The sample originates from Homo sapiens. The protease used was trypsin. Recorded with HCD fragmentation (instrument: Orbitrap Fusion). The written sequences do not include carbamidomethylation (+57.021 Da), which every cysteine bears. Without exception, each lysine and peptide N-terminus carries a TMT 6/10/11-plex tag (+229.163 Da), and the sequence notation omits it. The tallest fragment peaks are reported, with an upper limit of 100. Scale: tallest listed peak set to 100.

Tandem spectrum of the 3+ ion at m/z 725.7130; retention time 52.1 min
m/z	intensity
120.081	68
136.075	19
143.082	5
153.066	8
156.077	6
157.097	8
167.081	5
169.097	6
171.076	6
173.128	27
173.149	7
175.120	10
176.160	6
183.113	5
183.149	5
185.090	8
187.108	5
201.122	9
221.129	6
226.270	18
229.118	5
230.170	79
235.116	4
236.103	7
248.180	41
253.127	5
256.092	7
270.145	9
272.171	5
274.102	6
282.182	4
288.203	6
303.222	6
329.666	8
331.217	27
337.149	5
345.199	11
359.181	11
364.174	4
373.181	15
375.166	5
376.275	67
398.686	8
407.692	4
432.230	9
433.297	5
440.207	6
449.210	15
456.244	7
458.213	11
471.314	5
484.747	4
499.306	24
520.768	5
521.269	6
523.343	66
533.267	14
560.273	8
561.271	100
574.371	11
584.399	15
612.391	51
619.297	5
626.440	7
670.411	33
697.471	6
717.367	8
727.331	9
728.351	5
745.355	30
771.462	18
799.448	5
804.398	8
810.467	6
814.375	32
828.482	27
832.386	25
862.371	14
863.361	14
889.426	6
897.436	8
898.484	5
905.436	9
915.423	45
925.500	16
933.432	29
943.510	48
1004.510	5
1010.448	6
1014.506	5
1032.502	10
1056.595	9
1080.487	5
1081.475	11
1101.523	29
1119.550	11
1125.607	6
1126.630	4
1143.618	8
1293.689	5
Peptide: DSEPSSTVSLN[Deamidated]GTFFK
Reliability: almost certain
Could also be: none
Mods: deamidation on N11
Molecular formula: C91[13C]8H153N19[15N]2O33
Backbone bonds with an ion: 14 of 15
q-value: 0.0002
Protein: Transcription termination factor 2 (TTF2, Q9UNY4)
Protein's organism: Homo sapiens
Neutral mass: 2174.117 Da
Annotated peaks: y1 at 376.275, y2 at 523.343, y3 at 670.411, y4 at 771.462, y5 at 828.482, y6 at 943.510, y7 at 1056.595, y8 at 1143.618, b1 at 345.199, b2 at 432.230, b3 at 561.271, b5 at 745.355, b6 at 832.386, b7 at 933.432, b8 at 1032.502, b9 at 1119.550, y5-H2O at 810.467, y6-H2O at 925.500, y8-H2O at 1125.607, b6-H2O at 814.375, b7-H2O at 915.423, b8-H2O at 1014.506, b9-H2O at 1101.523, a6 at 804.398, a7 at 905.436, a8 at 1004.510, int PS-CO at 157.097, int PS-H2O at 167.081, int VS-H2O at 169.097, int TV-CO at 173.128, int TV-H2O at 183.113, int PS at 185.090, int VS at 187.108, int TV at 201.122, int LN[Deamidated] at 229.118, int N[Deamidated]GT-H2O at 256.092, int N[Deamidated]GT at 274.102, immonium F at 120.081, whole tag at 230.170